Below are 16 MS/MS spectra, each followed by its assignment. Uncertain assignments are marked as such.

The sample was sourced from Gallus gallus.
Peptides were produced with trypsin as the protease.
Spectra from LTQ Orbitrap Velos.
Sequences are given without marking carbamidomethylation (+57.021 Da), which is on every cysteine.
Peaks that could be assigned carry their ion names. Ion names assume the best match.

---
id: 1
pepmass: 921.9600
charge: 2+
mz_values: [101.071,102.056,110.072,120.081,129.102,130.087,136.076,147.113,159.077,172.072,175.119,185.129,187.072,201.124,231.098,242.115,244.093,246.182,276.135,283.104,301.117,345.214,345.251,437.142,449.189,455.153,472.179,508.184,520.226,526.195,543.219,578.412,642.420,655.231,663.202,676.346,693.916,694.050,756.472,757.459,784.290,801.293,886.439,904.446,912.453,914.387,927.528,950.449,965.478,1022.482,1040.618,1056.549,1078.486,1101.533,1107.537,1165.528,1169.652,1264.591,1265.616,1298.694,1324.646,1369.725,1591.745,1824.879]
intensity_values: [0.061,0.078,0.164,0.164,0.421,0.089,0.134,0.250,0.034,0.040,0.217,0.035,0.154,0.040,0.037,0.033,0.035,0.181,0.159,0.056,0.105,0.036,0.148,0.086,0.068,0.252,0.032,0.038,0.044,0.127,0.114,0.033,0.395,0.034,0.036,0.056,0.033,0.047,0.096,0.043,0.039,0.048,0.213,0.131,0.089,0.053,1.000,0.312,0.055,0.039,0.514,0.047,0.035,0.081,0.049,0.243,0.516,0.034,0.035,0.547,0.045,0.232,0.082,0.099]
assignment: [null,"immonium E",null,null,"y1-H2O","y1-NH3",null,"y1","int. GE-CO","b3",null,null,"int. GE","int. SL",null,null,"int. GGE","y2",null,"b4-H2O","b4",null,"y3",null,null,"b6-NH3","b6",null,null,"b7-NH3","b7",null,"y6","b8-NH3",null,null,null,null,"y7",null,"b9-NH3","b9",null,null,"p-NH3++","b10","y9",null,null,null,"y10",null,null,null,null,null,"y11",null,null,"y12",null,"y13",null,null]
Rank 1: GGGEGNAEELGNNPSLVVK selected as M+2
Match confidence: near certain
Lower-ranked matches: none in contention
Neutral mass: 1841.905 Da (M+2 peak)

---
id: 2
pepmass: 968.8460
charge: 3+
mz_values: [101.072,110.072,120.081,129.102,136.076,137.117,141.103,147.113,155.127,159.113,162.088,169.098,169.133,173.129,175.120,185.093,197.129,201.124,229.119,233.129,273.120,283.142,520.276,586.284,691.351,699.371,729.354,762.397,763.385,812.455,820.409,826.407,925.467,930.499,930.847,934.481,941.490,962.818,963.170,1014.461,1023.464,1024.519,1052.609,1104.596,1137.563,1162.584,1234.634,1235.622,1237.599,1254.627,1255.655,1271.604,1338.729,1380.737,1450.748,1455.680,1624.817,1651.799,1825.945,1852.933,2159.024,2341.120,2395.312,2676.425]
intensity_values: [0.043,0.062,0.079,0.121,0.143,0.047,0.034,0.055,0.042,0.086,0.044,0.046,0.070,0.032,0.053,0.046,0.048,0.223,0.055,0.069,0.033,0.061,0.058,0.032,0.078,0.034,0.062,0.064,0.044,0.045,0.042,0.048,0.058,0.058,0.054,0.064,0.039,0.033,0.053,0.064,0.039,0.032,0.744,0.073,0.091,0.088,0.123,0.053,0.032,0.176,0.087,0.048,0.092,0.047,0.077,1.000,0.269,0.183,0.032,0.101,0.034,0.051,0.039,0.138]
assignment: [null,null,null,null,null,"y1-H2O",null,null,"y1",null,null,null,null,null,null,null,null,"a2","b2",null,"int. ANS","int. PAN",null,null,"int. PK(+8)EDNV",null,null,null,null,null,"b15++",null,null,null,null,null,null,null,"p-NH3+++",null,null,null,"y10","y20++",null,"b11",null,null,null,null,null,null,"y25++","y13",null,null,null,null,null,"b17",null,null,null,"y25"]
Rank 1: DLPANSVK(+8)EEAPK(+8)EDNVPLETVASSLK(+8)
Match confidence: very likely
Lower-ranked matches: none in contention
Mass error: -1.0 ppm; Neutral mass: 2903.516 Da

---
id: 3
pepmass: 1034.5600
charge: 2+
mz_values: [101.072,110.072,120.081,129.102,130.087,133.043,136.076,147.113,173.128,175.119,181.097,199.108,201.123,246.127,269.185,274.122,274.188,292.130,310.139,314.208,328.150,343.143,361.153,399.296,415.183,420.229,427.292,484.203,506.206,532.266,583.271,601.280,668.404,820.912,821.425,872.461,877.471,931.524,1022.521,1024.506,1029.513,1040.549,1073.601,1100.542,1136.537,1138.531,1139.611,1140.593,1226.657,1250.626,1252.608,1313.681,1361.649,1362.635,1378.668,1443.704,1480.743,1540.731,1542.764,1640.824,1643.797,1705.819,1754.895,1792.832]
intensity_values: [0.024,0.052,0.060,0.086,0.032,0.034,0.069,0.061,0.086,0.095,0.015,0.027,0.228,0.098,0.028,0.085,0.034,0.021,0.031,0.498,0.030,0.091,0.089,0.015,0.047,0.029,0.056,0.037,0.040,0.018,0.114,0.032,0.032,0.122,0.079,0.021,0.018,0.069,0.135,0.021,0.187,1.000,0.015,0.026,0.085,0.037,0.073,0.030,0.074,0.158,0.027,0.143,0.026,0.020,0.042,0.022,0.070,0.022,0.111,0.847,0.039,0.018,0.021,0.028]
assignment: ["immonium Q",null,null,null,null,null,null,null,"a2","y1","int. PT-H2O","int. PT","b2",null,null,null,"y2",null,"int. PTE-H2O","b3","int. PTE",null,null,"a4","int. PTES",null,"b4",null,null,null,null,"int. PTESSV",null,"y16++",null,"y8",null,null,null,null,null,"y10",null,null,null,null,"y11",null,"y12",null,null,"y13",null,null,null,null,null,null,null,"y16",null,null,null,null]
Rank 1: SILLPTESSVPAGNVQAEVR selected as M+1
Match confidence: near certain
Lower-ranked matches: none in contention
Neutral mass: 2067.105 Da (M+1 peak)

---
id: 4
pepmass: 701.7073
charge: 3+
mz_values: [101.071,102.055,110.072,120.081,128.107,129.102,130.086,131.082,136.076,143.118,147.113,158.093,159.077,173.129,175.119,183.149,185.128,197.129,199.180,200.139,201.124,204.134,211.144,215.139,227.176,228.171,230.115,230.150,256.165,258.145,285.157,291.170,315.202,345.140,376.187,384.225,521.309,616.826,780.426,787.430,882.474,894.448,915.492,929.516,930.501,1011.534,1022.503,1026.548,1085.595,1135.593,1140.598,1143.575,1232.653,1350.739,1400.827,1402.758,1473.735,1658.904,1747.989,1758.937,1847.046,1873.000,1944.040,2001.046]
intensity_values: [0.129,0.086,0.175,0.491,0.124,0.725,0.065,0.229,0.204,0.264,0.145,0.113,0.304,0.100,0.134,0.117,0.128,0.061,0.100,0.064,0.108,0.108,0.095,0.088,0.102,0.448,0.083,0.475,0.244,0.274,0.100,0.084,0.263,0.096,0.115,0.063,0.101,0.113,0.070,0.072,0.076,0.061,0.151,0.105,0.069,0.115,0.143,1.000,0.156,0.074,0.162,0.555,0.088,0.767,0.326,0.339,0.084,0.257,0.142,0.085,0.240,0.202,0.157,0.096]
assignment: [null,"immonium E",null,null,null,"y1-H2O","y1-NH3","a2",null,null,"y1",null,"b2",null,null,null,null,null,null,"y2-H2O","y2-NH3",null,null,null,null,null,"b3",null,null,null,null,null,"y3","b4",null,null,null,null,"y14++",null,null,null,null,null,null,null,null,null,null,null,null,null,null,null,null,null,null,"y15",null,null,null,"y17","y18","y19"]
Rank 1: TGADVVM(ox)EEVKEVATVLPAK selected as M+1
Match confidence: very likely
Lower-ranked matches: none in contention
Neutral mass: 2102.100 Da (M+1 peak)

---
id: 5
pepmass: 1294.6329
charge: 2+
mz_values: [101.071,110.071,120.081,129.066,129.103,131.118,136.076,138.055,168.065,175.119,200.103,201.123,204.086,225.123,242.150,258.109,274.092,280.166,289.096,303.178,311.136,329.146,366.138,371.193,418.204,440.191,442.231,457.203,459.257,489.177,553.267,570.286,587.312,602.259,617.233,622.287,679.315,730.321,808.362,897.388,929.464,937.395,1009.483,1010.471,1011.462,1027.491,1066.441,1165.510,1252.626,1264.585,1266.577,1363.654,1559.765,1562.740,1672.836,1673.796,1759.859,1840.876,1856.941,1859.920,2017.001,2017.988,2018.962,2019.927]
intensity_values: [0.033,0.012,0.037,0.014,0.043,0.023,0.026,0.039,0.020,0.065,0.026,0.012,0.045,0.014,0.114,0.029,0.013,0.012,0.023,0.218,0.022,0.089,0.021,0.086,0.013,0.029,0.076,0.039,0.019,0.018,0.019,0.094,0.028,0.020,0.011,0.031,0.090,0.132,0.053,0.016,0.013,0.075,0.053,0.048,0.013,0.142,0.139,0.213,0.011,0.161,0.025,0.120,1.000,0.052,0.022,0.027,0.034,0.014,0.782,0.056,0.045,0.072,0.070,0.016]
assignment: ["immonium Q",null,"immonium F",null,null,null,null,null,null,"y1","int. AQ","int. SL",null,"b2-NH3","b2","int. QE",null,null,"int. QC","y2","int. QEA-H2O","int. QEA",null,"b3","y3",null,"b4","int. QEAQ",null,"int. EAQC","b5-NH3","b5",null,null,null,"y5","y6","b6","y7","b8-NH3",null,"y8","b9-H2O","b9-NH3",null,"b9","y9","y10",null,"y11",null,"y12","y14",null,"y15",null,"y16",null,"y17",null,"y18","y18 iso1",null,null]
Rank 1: LQEAQCPSLPVVVVEEEGGFDQR selected as M+2
Match confidence: near certain
Lower-ranked matches: none in contention
Neutral mass: 2587.251 Da (M+2 peak)

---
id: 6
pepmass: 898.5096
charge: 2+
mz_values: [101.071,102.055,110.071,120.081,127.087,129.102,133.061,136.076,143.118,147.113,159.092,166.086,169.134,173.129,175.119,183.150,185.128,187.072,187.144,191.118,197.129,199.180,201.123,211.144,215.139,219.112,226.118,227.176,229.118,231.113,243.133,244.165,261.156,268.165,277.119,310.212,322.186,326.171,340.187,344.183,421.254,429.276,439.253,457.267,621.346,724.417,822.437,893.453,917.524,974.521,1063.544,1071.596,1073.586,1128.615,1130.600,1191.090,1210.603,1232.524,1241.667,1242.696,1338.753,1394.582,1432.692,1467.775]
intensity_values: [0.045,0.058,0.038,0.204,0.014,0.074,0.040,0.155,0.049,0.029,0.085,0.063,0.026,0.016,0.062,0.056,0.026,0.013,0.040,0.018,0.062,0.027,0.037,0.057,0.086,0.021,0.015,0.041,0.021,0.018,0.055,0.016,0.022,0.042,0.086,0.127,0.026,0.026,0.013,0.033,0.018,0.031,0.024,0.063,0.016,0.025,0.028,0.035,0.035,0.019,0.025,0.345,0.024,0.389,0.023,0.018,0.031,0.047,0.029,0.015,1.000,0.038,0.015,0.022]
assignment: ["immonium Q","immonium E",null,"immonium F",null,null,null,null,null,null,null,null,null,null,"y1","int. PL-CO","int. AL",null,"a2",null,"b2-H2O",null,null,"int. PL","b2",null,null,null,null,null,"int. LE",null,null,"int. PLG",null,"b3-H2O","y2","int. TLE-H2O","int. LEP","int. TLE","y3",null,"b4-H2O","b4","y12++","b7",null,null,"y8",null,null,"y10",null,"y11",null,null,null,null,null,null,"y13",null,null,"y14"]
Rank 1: LTLEPLGPGPSQALVFR selected as M+1
Match confidence: near certain
Lower-ranked matches: none in contention
Neutral mass: 1795.005 Da (M+1 peak)

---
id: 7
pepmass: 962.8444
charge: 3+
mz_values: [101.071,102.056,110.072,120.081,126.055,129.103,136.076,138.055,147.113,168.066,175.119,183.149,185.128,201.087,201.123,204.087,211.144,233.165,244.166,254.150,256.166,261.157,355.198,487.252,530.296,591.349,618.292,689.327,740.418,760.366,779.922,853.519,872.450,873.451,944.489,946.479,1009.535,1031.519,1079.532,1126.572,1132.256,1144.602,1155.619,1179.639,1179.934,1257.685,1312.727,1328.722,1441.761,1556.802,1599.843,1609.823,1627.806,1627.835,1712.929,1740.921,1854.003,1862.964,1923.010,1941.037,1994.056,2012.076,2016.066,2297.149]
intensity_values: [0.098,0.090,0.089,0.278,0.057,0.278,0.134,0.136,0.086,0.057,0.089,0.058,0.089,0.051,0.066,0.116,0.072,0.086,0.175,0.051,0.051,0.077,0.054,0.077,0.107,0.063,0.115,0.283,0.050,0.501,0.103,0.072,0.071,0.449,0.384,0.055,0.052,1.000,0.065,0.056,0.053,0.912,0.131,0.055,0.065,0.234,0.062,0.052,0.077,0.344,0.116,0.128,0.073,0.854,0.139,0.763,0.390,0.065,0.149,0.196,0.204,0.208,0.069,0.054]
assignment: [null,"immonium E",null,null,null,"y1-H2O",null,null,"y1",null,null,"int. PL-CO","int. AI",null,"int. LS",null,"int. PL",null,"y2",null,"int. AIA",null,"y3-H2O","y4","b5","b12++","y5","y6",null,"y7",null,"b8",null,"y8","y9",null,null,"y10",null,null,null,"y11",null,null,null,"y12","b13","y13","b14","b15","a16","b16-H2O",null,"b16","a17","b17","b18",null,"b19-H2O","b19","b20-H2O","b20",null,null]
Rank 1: KSGEKPLLGGTLMEDAILSAIAAMNEPK selected as M+2
Match confidence: near certain
Lower-ranked matches: none in contention
Neutral mass: 2885.511 Da (M+2 peak)

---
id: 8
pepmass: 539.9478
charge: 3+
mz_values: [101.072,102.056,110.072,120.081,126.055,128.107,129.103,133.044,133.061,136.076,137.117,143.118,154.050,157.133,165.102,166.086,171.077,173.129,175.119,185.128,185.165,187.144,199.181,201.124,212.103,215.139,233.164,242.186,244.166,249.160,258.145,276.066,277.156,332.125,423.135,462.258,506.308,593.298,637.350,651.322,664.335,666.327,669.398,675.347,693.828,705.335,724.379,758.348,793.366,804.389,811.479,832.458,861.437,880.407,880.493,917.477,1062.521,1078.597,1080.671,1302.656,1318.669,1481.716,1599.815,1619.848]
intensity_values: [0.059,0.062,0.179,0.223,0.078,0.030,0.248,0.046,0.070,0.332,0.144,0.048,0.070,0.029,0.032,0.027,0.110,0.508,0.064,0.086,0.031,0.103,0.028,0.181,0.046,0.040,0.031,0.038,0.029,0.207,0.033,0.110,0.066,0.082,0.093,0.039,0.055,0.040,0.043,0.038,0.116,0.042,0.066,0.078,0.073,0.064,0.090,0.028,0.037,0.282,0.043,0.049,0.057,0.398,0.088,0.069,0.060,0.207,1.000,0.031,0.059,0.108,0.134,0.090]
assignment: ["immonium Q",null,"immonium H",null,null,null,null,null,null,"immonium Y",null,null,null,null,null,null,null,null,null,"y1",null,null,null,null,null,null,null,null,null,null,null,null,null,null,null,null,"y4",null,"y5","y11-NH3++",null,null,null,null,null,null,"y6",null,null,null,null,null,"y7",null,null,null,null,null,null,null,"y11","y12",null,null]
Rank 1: K(+8)YQDITHSMHLAR(+10)
Match confidence: likely
Lower-ranked matches: none in contention
Neutral mass: 1616.822 Da

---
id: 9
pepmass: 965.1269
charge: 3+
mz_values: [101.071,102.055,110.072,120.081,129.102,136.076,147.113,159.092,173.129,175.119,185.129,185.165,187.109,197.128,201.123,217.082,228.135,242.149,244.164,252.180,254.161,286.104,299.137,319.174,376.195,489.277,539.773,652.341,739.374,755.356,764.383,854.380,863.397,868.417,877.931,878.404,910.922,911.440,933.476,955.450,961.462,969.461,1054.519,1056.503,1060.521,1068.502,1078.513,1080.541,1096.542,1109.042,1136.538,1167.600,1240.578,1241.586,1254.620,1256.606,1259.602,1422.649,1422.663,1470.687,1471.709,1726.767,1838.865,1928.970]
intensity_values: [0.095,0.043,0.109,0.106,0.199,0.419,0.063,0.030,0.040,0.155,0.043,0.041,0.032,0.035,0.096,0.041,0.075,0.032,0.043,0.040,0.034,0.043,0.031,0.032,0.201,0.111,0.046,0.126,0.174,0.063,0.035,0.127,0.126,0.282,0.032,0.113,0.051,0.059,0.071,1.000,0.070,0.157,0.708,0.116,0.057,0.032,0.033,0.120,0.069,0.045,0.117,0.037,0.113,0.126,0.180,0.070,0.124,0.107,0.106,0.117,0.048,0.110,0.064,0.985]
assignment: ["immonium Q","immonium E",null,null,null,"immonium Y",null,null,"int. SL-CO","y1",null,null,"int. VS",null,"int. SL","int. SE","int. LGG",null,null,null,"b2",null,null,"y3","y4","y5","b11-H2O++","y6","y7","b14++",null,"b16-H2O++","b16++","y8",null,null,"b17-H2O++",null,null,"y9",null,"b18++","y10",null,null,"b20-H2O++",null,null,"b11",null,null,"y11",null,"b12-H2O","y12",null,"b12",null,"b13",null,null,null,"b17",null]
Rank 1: RPSPGPSTQTSYYSESLVSESYLGGSR selected as M+1
Match confidence: near certain
Lower-ranked matches: none in contention
Neutral mass: 2892.359 Da (M+1 peak)

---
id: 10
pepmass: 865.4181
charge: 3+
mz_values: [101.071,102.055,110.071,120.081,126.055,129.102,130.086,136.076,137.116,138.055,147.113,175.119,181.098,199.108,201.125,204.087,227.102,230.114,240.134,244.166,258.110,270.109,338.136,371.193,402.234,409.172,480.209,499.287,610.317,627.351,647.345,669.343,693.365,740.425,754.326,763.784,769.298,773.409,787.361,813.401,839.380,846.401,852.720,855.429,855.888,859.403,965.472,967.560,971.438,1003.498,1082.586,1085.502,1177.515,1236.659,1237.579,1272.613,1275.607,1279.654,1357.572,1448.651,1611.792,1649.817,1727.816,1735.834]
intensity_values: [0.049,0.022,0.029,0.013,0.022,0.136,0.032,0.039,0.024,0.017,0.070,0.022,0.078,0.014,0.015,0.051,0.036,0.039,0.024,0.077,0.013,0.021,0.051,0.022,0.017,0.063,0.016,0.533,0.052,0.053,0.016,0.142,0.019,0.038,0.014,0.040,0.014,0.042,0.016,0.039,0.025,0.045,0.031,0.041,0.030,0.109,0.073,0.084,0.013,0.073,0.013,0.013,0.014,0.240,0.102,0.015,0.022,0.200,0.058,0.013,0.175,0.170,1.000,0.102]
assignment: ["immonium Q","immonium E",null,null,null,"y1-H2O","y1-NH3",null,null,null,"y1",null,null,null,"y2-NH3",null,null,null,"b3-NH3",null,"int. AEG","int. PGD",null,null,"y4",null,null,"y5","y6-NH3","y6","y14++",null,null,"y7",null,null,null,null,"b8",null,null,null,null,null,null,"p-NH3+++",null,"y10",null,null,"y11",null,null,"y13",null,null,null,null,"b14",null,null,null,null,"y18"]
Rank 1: GKAEGEQSAPEESGPGDGGLLQPPSAK selected as M+1
Match confidence: very likely
Lower-ranked matches: none in contention
Neutral mass: 2593.232 Da (M+1 peak)

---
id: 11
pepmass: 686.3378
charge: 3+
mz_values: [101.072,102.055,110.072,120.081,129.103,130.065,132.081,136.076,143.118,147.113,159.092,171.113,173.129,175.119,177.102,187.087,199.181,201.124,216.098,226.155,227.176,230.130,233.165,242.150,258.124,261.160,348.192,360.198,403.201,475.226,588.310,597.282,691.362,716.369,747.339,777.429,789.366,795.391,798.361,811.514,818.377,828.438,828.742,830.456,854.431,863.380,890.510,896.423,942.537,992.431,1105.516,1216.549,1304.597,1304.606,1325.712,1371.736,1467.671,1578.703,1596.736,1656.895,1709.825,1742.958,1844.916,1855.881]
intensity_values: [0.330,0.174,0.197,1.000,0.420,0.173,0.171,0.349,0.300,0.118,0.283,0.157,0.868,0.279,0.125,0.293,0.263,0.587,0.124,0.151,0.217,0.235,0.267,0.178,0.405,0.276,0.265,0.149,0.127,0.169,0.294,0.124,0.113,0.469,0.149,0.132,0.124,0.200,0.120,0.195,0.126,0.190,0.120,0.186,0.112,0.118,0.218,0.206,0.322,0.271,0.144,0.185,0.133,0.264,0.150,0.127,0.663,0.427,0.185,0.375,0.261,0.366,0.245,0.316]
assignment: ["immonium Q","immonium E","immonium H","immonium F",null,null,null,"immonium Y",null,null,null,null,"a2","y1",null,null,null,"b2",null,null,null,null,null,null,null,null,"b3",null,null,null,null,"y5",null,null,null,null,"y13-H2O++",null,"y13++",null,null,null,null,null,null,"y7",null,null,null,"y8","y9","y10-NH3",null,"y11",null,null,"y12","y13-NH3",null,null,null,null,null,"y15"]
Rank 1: SIFLQYAQLEEHYGMAR selected as M+1
Match confidence: near certain
Lower-ranked matches: none in contention
Neutral mass: 2055.992 Da (M+1 peak)

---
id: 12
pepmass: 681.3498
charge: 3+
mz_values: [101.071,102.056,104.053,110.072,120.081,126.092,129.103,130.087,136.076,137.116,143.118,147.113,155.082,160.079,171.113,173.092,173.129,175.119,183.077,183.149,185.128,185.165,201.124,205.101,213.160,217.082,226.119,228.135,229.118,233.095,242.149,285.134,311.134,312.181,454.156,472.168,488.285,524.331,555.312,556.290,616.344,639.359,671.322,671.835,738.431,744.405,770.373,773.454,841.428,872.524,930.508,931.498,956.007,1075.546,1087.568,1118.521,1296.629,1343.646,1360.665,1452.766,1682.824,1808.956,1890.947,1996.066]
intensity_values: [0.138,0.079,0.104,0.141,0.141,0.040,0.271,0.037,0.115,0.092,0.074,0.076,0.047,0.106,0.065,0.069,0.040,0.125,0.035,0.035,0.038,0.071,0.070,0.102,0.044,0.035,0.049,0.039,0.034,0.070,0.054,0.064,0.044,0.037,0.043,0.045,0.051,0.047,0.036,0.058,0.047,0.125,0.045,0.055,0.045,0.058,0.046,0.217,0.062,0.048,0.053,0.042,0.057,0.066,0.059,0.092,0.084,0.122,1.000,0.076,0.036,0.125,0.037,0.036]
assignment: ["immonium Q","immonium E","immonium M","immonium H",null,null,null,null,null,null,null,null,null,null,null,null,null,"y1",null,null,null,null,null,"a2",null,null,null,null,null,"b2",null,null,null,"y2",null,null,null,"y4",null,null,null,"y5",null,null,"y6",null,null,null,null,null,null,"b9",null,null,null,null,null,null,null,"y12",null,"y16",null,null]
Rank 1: MTGADIKLTDEQVDLVHR selected as M+1
Match confidence: very likely
Lower-ranked matches: none in contention
Neutral mass: 2041.028 Da (M+1 peak)

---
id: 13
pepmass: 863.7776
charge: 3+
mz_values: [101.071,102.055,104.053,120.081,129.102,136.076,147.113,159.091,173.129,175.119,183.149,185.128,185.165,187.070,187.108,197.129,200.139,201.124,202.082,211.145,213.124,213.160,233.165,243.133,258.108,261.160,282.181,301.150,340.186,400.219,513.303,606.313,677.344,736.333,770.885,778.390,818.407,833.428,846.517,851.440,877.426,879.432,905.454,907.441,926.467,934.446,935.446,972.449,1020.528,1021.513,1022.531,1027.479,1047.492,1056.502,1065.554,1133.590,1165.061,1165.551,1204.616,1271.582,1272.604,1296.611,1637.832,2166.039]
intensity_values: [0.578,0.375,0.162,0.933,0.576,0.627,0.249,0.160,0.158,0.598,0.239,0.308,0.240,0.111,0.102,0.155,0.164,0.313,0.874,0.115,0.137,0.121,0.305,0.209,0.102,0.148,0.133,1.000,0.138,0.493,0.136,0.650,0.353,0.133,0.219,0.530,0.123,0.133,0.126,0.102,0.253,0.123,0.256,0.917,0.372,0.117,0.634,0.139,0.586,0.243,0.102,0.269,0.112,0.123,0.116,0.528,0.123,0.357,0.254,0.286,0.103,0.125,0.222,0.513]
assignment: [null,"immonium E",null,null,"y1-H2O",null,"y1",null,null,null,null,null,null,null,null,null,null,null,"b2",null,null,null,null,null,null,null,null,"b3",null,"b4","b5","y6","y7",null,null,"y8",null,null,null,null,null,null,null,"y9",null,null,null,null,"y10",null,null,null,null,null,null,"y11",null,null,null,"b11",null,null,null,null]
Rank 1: SNVVIEEEELELAILETAGSDSLK selected as M+1
Match confidence: near certain
Lower-ranked matches: none in contention
Neutral mass: 2588.311 Da (M+1 peak)

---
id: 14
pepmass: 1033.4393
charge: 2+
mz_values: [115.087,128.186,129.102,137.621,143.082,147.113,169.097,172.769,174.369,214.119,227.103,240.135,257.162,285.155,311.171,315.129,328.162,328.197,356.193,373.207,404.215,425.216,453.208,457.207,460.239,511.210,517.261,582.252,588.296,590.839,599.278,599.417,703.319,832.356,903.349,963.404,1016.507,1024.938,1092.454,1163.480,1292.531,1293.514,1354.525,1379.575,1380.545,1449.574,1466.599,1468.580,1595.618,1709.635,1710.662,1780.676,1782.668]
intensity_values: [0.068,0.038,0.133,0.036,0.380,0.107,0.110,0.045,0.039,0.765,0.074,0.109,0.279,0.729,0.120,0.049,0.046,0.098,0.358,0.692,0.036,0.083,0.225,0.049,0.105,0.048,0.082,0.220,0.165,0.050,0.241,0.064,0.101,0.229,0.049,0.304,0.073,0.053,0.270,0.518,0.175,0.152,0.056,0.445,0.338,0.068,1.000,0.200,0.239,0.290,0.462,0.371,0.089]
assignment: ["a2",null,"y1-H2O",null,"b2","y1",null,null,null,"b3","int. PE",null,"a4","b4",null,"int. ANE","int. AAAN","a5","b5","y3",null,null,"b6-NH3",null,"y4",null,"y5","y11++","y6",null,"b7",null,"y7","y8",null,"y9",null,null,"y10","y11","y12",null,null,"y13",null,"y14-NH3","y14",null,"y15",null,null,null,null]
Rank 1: AAAAANESSEAEMEDAGSPEK selected as M+1
Match confidence: near certain
Lower-ranked matches: none in contention
Neutral mass: 2064.864 Da (M+1 peak)

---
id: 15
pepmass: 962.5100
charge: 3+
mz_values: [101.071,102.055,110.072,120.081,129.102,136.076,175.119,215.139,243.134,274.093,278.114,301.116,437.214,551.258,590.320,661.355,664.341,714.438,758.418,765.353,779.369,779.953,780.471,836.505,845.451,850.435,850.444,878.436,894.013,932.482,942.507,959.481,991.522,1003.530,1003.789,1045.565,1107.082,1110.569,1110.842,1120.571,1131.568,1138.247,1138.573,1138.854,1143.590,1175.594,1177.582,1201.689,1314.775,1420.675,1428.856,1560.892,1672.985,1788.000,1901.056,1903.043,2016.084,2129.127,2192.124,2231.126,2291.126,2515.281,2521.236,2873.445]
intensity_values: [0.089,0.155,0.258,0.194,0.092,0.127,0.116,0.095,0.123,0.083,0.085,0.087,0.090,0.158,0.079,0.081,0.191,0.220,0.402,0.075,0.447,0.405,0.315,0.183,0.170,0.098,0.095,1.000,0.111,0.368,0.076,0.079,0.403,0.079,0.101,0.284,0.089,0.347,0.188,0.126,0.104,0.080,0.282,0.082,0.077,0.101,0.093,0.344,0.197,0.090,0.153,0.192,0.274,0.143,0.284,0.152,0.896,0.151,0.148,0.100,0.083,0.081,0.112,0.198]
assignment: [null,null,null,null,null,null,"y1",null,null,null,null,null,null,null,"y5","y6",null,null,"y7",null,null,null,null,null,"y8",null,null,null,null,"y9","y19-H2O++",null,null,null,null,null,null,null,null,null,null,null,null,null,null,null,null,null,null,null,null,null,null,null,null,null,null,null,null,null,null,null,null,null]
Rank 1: M(ox)SVPDLGPAVASLISSGPRTSSPATAKDR selected as M+1
Match confidence: toss-up
Lower-ranked matches: none in contention
Neutral mass: 2884.508 Da (M+1 peak)

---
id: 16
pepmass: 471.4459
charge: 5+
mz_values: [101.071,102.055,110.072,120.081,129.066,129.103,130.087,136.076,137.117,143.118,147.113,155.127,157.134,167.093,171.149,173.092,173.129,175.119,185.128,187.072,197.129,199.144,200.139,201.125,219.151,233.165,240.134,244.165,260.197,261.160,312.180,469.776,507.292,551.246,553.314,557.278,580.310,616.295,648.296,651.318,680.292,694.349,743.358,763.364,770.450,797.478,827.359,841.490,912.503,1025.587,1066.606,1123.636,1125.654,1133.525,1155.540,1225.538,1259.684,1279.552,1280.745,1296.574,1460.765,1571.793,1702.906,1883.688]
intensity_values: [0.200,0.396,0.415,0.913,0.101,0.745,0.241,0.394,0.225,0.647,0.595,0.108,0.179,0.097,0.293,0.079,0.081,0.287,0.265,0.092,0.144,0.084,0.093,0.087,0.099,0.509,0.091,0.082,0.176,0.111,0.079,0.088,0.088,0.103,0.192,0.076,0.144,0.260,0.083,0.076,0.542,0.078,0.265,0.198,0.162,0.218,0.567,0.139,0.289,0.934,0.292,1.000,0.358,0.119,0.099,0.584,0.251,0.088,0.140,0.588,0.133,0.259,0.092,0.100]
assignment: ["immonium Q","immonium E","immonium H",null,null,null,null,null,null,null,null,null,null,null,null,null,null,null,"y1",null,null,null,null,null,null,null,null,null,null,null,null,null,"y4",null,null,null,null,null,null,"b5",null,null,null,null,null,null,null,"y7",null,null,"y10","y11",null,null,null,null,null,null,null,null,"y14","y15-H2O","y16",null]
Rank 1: K(+8)QQEELEAEHGPGAPAR(+10)PPQR(+10)
Match confidence: likely
Lower-ranked matches: none in contention
Neutral mass: 2352.193 Da